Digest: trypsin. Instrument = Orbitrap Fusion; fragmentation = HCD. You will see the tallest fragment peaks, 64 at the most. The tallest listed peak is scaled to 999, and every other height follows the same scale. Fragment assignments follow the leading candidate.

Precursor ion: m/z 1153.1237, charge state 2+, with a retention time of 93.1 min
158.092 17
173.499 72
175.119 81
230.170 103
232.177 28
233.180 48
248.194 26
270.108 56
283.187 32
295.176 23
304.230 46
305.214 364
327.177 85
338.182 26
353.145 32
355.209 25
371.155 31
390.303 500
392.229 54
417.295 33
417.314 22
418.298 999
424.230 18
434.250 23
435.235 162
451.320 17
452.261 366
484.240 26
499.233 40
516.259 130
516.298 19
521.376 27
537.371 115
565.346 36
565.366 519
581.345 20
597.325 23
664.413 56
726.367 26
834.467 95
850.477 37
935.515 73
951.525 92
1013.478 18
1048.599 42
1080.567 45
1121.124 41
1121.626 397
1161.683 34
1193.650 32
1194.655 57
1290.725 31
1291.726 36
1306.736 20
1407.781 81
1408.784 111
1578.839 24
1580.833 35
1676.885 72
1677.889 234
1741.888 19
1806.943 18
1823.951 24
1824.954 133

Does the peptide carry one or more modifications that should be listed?
Yes, the peptide has a TMTpro tag on the N-terminus and oxidation on M17.

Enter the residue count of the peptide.
Length: 18 residues.

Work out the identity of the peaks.
- 175.119: y1
- 516.259: y4
- 418.298: b1
- 565.366: b2
- 834.467: b5
- 935.515: b6
- 1048.599: b7
- 1161.683: b8
- 1290.725: b9
- 158.092: y1-NH3
- 355.209: y3-CH4SO
- 452.261: y4-CH4SO
- 499.233: y4-NH3
- 565.346: y5-CH4SO
- 664.413: y6-CH4SO
- 850.477: y8-CH4SO
- 951.525: y9-CH4SO
- 1080.567: y10-CH4SO
- 1193.650: y11-CH4SO
- 1306.736: y12-CH4SO
- 1407.781: y13-CH4SO
- 1676.885: y16-CH4SO
- 1823.951: y17-CH4SO
- 390.303: a1
- 537.371: a2
- 1121.124: parent-CH4SO 2+
- 270.108: internal PGD
- 371.155: internal PGDT
- 484.240: internal PGDTI
- 597.325: internal PGDTIL
- 305.214: cleaved tag
- 1291.726: b9 isotope
- 1408.784: y13-CH4SO isotope

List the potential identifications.
(+304.21)-IFPGDTILETGEVIPPM(+15.99)R, probability 99%

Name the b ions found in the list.
b1, b2, b5, b6, b7, b8 and b9.

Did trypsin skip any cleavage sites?
Count: 0.

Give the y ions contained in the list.
y1 and y4.

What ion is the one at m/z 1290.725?
The annotation at m/z 1290.725 is b9, which stands for the first 9 residues (IFPGDTILE), charge 1+.